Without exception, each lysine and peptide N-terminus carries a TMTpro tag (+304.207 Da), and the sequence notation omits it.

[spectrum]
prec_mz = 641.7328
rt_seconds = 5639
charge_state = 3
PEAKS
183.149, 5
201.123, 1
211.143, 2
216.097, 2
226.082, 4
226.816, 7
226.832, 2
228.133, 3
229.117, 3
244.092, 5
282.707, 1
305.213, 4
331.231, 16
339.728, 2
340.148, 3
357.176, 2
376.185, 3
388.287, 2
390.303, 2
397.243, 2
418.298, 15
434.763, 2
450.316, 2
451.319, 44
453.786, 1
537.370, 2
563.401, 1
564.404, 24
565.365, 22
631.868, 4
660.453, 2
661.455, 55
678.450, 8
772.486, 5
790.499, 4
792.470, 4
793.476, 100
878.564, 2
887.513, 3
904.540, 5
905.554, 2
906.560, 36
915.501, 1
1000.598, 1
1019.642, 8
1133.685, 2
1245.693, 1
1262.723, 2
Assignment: LFLDILNEPLK - uncertain; or LFLDLLNEPLK - outside chance
Leucine and isoleucine cannot be told apart here.
Neutral mass: 1922.177 Da
Peak identities (top candidate): {"183.15": "internal PL-CO", "201.12": "internal LD-CO", "211.14": "internal PL", "216.10": "internal NE-CO", "226.08": "internal NE-H2O", "228.13": "internal LN", "229.12": "internal LD", "244.09": "internal NE", "282.71": "y2++", "305.21": "tag ion", "331.23": "y3++", "357.18": "internal LNE", "376.19": "internal FLD", "390.30": "a1", "418.30": "b1", "451.32": "y1", "537.37": "a2", "564.40": "y2", "565.37": "b2", "661.46": "y3", "678.45": "b3", "772.49": "y4-H2O", "790.50": "y4", "793.48": "b4", "878.56": "a5", "887.51": "y5-NH3", "904.54": "y5", "906.56": "b5", "1000.60": "y6-NH3", "1019.64": "b6", "1133.69": "b7", "1245.69": "b8-NH3", "1262.72": "b8"}

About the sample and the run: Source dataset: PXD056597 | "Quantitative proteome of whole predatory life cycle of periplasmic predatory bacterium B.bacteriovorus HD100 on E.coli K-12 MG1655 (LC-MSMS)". The material is from Bdellovibrio bacteriovorus HD100. Conditions of this sample: strain: HD100 and K-12 MG1655; material: cell pellet; genotype: wild type; medium: Ca/HEPES buffer. Enzyme used for proteolysis: trypsin. The instrument was Orbitrap Fusion Lumos.